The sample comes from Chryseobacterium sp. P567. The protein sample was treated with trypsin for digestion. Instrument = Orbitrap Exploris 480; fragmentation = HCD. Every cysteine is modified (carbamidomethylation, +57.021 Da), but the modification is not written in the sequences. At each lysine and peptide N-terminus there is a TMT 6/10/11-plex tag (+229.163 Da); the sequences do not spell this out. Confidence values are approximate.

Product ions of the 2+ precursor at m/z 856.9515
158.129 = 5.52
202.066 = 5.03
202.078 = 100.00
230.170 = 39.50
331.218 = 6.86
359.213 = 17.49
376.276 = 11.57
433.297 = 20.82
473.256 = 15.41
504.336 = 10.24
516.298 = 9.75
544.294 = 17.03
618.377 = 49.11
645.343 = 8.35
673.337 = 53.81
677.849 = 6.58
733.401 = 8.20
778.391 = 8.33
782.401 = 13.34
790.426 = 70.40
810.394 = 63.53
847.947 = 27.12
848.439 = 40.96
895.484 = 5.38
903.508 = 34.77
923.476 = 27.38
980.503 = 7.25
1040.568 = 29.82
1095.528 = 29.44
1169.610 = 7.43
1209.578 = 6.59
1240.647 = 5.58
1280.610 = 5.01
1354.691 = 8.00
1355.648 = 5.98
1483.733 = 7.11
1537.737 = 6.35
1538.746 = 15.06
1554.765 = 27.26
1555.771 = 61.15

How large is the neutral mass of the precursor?
Evaluating 2 × (m/z − 1.00728) gives 1711.888 Da.

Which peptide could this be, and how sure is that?
ENAEHIGDNAGK
ID confidence: 99%

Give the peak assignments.
376.28 = y1, 433.30 = y2, 504.34 = y3, 618.38 = y4, 733.40 = y5, 790.43 = y6, 903.51 = y7, 1040.57 = y8, 1169.61 = y9, 1240.65 = y10, 1354.69 = y11, 677.85 = y11^2+, 359.21 = b1, 473.26 = b2, 544.29 = b3, 673.34 = b4, 810.39 = b5, 923.48 = b6, 980.50 = b7, 1095.53 = b8, 1209.58 = b9, 1280.61 = b10, 331.22 = a1, 516.30 = a3, 645.34 = a4, 782.40 = a5, 895.48 = a6, 847.95 = p-H2O^2+, 848.44 = p-NH3^2+, 230.17 = intact tag

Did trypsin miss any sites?
No site was missed.

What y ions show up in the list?
y1, y2, y3, y4, y5, y6, y7, y8, y9, y10 and y11.